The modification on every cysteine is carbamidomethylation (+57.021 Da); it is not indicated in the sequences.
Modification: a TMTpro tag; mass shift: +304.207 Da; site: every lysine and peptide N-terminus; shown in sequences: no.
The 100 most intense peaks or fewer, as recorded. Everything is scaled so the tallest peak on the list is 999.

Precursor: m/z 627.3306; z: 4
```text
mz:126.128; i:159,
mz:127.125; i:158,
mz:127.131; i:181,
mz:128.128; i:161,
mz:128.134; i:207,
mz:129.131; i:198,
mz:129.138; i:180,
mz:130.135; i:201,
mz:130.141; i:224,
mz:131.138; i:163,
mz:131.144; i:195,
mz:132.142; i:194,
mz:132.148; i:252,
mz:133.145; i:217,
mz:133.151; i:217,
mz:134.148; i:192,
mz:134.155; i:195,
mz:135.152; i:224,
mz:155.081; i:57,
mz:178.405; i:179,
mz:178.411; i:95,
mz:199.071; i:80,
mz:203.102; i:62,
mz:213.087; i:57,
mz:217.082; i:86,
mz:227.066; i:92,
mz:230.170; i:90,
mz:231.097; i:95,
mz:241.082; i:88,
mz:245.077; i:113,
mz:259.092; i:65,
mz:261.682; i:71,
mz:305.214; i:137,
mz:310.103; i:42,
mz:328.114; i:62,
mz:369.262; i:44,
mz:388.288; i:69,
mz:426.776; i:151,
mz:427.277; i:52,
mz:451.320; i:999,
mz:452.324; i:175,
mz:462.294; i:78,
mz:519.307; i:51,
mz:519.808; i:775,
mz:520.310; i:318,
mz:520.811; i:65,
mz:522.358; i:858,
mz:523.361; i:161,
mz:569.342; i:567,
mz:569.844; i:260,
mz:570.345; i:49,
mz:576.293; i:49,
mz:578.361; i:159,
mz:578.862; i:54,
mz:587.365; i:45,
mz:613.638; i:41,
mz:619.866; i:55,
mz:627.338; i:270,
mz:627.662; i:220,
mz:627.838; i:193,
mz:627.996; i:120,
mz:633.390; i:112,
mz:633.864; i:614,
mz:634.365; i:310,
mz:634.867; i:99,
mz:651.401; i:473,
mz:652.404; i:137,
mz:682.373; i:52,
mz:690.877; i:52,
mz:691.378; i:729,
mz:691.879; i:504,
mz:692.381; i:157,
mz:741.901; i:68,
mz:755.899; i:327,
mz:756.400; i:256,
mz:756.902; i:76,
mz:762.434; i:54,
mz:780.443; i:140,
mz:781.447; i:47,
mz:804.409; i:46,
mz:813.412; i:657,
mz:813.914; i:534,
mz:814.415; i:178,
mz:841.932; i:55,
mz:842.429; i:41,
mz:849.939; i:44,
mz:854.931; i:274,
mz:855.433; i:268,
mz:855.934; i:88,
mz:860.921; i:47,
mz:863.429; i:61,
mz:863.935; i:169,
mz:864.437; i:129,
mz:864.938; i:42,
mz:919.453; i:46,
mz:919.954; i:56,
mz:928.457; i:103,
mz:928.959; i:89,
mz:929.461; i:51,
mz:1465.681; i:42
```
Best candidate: KDADVEDEDTEEAK
P(correct): 0.99
Close rivals: none
PTMs: only the fixed ones | Formula: C87[13C]21H175N19[15N]6O41 | Calculated mass: 2505.2904 Da | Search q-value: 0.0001 | Protein: RNA helicase aquarius (AQR, O60306) | Residues: 762-775 | Measured neutral mass: 2505.293 Da | Order taken from the database: none
What each peak is: 451.320 y1+; 522.358 y2+; 519.808 b4++; 691.378 b7++; 813.412 b9++; 633.864 b6++; 569.342 b5++; 813.914 b9++ isotope; 691.879 b7++ isotope; 651.401 y3+; 755.899 b8++; 520.310 b4++ isotope; 634.365 b6++ isotope; 854.931 b10-H2O++; 855.433 b10-H2O++ isotope; 569.844 b5++ isotope; 756.400 b8++ isotope; 132.148 tag reporter; 130.141 tag reporter; 135.152 tag reporter; 133.145 tag reporter; 133.151 tag reporter; 128.134 tag reporter; 130.135 tag reporter; 129.131 tag reporter; 131.144 tag reporter; 134.155 tag reporter; 132.142 tag reporter; 134.148 tag reporter; 127.131 tag reporter; 129.138 tag reporter; 814.415 b9++ 2nd isotope; 452.324 y1+ isotope; 863.935 b10++; 131.138 tag reporter; 128.128 tag reporter; 523.361 y2+ isotope; 126.128 tag reporter; 127.125 tag reporter; 692.381 b7++ 2nd isotope; 426.776 b2++; 780.443 y4+; 305.214 intact tag; 652.404 y3+ isotope; 864.437 b10++ isotope; 245.077 int ED; 633.390 y3-H2O+; 928.457 b11++; 634.867 b6++ 2nd isotope; 231.097 int TE; 227.066 int ED-H2O; 928.959 b11++ isotope; 241.082 int EE-H2O; 855.934 b10-H2O++ 2nd isotope; 217.082 int DT; 199.071 int DT-H2O; 462.294 b3++; 756.902 b8++ 2nd isotope; 261.682 y2++; 520.811 b4++ 2nd isotope; 259.092 int EE; 203.102 int TE-CO; 213.087 int TE-H2O; 919.954 b11-H2O++ isotope; 762.434 y4-H2O+; 682.373 b7-H2O++; 427.277 b2++ isotope; 929.461 b11++ 2nd isotope; 570.345 b5++ 2nd isotope; 781.447 y4+ isotope; 919.453 b11-H2O++; 804.409 b9-H2O++; 369.262 b1++; 864.938 b10++ 2nd isotope

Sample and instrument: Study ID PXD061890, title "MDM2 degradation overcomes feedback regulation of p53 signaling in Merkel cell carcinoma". The biological material was derived from Homo sapiens. Proteins were subjected to digestion with trypsin. MS/MS on Orbitrap Fusion Lumos, fragmentation by HCD.